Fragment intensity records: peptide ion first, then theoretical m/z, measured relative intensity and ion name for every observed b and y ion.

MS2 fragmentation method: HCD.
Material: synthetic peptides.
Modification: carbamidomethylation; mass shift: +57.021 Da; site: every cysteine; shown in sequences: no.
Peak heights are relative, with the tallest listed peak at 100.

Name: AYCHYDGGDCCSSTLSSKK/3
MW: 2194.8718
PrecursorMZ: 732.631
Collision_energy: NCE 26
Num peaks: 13
147.11 25 y1
395.14 30 b3
449.27 22 y4
579.27 97 y10^2
693.80 31 y13^2
750.44 37 y7
810.29 29 b6
832.85 72 y15^2
837.47 86 y8
901.38 82 y16^2
981.39 88 y17^2
997.50 38 y9
1039.36 100 b9

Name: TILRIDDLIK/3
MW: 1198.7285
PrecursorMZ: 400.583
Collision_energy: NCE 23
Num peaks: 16
147.11 5 y1
187.14 38 y3^2
215.14 5 b2
242.67 1 b4^2
260.20 1 y2
373.28 2 y3
414.23 1 b7^2
436.76 2 y7^2
488.31 1 y4
493.31 100 y8^2
549.85 19 y9^2
603.33 1 y5
712.44 1 b6
716.42 1 y6
827.46 1 b7
940.55 1 b8

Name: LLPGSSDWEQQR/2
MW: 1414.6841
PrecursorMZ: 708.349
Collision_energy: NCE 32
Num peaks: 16
175.12 6 y1
227.18 5 b2
303.18 3 y2
431.24 8 y3
474.71 1 y7^2
518.23 1 y8^2
546.74 1 y9^2
560.28 10 y4
595.27 100 y10^2
651.81 2 y11^2
746.36 27 y5
861.38 10 y6
948.42 11 y7
1035.45 15 y8
1092.47 31 y9
1189.52 28 y10

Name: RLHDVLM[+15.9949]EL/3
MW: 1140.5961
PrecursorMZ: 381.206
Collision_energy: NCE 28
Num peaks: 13
132.10 62 y1
204.13 9 b3^2
261.64 41 b4^2
270.19 7 b2
311.18 91 b5^2
367.72 100 b6^2
407.25 15 b3
441.24 60 b7^2
505.76 4 b8^2
522.28 50 b4
621.35 75 b5
734.43 53 b6
881.47 7 b7

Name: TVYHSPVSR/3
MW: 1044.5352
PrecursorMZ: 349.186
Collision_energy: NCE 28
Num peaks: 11
175.12 36 y1
201.12 10 b2
229.64 11 y4^2
262.15 10 y2
341.69 43 y6^2
361.22 10 y3
423.22 39 y7^2
458.27 65 y4
472.75 15 y8^2
545.30 100 y5
682.36 15 y6

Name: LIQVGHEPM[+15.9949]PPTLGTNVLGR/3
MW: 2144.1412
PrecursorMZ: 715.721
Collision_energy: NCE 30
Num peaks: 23
175.12 7 y1
227.18 14 b2
232.14 4 y2
345.22 4 y3
355.23 13 b3
437.74 4 b8^2
511.26 6 b9^2
514.30 10 y10^2
562.82 100 y11^2
659.38 9 y6
684.87 4 y13^2
777.43 18 b7
829.49 17 y8
846.43 8 y16^2
874.48 7 b8
895.96 6 y17^2
930.54 15 y9
957.51 5 b18^2
959.99 4 y18^2
1021.51 42 b9
1027.59 19 y10
1124.64 28 y11
1368.73 5 y13

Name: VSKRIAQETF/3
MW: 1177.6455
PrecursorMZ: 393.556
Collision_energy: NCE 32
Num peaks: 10
166.09 100 y1
187.11 9 b2
267.13 6 y2
328.22 2 b6^2
392.25 9 b7^2
456.77 6 b8^2
471.30 7 b4
655.42 8 b6
783.48 14 b7
912.53 8 b8

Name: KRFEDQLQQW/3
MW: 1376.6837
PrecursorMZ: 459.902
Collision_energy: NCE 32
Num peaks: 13
205.10 93 y1
285.20 5 b2
338.67 32 b5^2
402.70 39 b6^2
432.27 6 b3
459.25 39 b7^2
523.27 30 b8^2
561.31 28 b4
587.30 7 b9^2
676.34 83 b5
804.40 100 b6
917.48 42 b7
1045.54 18 b8

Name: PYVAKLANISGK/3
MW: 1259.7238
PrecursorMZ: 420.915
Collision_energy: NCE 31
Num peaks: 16
147.11 49 y1
204.13 38 y2
261.12 79 b2
291.17 66 y3
360.19 37 b3
404.25 31 y4
415.76 57 y8^2
431.23 15 b4
451.28 56 y9^2
500.81 64 y10^2
518.29 34 y5
582.34 87 y11^2
589.33 100 y6
702.41 92 y7
830.51 33 y8
901.55 45 y9

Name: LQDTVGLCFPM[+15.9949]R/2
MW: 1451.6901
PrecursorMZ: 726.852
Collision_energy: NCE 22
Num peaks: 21
175.12 3 y1
242.15 36 b2
322.15 1 y2
357.18 17 b3
419.21 27 y3
458.22 15 b4
498.24 1 y8^2
557.29 22 b5
566.28 19 y4
606.28 3 y10^2
614.31 4 b6
670.31 9 y11^2
726.31 36 y5
839.39 12 y6
887.43 7 b8
896.41 100 y7
995.48 21 y8
1034.50 8 b9
1096.53 15 y9
1211.55 55 y10
1278.59 2 b11

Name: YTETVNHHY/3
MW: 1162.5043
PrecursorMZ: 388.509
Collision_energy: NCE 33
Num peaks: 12
182.08 54 y1
265.12 8 b2
285.62 5 y4^2
319.14 100 y2
335.16 7 y5^2
385.68 13 y6^2
423.19 4 b7^2
450.20 6 y7^2
456.20 25 y3
570.24 37 y4
669.31 19 y5
770.36 31 y6

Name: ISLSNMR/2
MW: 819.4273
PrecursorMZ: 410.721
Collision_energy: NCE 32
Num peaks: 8
175.12 11 y1
201.12 14 b2
306.16 3 y2
310.66 1 y5^2
420.20 5 y3
507.23 42 y4
620.32 43 y5
707.35 100 y6

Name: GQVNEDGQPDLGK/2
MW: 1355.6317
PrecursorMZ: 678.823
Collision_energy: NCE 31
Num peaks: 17
147.11 25 y1
186.09 100 b2
204.13 27 y2
285.16 15 b3
317.22 24 y3
399.20 4 b4
432.25 4 y4
528.24 8 b5
529.30 92 y5
536.75 5 y10^2
586.28 7 y11^2
650.31 5 y12^2
714.38 24 y7
829.41 29 y8
958.45 19 y9
1072.49 44 y10
1171.56 25 y11